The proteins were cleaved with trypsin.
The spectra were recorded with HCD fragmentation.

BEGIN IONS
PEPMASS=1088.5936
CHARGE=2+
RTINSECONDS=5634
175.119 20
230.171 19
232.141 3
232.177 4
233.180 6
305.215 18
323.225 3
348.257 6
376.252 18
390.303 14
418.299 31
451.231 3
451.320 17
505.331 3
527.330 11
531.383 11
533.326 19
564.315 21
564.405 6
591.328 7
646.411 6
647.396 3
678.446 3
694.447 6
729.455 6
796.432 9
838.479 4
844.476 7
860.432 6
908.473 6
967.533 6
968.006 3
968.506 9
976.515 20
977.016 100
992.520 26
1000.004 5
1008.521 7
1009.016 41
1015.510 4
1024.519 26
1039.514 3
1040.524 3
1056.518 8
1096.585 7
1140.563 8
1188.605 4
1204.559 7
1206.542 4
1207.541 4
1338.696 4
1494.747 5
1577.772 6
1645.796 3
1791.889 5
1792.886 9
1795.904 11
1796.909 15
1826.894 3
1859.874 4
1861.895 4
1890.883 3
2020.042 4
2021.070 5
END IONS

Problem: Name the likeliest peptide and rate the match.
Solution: (+304.21)-IIYSGEELEC(+57.02)NLK(+304.21)
Conf.: firm, 99%

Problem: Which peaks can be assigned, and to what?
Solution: 451.32 [y1], 564.41 [y2], 678.45 [y3], 838.48 [y4], 1645.80 [y11], 418.30 [b1], 531.38 [b2], 694.45 [b3], 967.53 [b6], 1096.59 [b7], 390.30 [a1], 305.22 [tag ion]

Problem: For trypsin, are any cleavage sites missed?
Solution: Count: 0.

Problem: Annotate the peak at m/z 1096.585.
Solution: m/z 1096.585 = b7; the first 7 residues (IIYSGEE), charge 1+.

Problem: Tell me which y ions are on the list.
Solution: y1, y2, y3, y4 and y11.